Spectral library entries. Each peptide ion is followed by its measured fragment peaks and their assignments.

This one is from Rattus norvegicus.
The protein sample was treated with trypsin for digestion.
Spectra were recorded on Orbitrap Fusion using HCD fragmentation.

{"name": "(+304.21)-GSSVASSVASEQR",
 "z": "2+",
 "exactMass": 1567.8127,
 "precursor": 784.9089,
 "masses": [136.076, 137.012, 158.092, 167.775, 175.119, 179.170, 215.786, 219.023, 219.463, 230.170, 232.177, 233.180, 248.194, 267.156, 268.140, 269.125, 286.150, 288.203, 303.177, 305.214, 322.241, 323.225, 323.908, 345.141, 348.257, 362.235, 363.865, 376.251, 388.287, 392.246, 442.273, 449.268, 451.320, 474.147, 489.752, 506.289, 511.320, 522.357, 536.299, 539.315, 548.726, 567.735, 567.756, 584.296, 590.289, 596.336, 607.372, 609.616, 635.368, 653.357, 655.369, 682.385, 689.358, 694.393, 706.404, 710.379, 712.393, 721.405, 721.777, 739.409, 740.388, 752.906, 765.425, 776.389, 793.435, 823.426, 852.455, 862.457, 863.430, 880.468, 909.474, 961.527, 966.500, 983.456, 1047.451, 1054.491, 1119.588, 1120.527, 1129.558, 1200.599, 1207.590, 1264.607, 1275.642, 1319.647, 1327.649, 1332.664, 1343.667, 1344.672, 1347.676, 1348.685, 1349.684, 1378.665, 1390.662, 1395.678, 1396.679, 1407.680, 1408.683, 1411.682, 1412.697, 1413.699],
 "heights": [84, 59, 72, 60, 370, 66, 61, 70, 68, 579, 123, 296, 102, 63, 78, 63, 154, 59, 647, 644, 96, 227, 94, 83, 464, 208, 80, 999, 102, 191, 68, 91, 696, 59, 59, 191, 267, 354, 132, 368, 72, 71, 60, 68, 91, 213, 138, 63, 220, 105, 63, 151, 75, 79, 184, 67, 164, 115, 144, 112, 231, 266, 85, 66, 85, 110, 70, 75, 69, 69, 88, 81, 258, 102, 65, 78, 68, 82, 206, 113, 72, 69, 68, 69, 88, 82, 203, 399, 243, 271, 469, 97, 133, 76, 196, 358, 607, 236, 291, 755],
 "ann": ["", "", "y(1)-NH3", "", "y(1)", "", "", "", "", "", "", "", "", "", "", "", "y(2)-NH3", "", "y(2)", "whole tag", "", "", "", "", "", "b(1)", "", "", "", "", "", "b(2)", "", "", "", "", "", "", "b(3)", "", "", "", "", "", "y(5)", "", "a(4)", "", "b(4)", "", "", "", "y(6)", "", "b(5)", "", "", "", "", "", "", "", "", "y(7)", "b(6)", "", "", "b(7)-H2O", "", "b(7)", "", "b(8)-H2O", "", "", "", "", "b(10)-H2O", "", "", "", "y(12)", "", "", "", "", "", "", "", "", "", "", "", "", "", "", "", "", "", "", ""]}
How sure: 0.90